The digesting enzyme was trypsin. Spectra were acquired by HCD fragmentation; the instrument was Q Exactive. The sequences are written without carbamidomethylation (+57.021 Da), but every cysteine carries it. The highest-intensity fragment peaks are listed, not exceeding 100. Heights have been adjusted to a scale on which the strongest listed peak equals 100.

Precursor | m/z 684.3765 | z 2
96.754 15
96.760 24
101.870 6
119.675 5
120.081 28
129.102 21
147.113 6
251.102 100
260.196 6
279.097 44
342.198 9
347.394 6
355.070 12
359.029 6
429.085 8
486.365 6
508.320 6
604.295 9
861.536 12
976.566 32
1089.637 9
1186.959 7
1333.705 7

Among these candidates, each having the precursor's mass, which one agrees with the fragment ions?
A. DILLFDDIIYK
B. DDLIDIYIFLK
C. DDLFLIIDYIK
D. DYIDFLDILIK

Option D.

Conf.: very high, 99%
Labelled peaks:
120.081: imm F
129.102: y1-H2O
147.113: y1
251.102: a2
260.196: y2
279.097: b2
342.198: int LDI
486.365: y4
861.536: y7
976.566: y8
1089.637: y9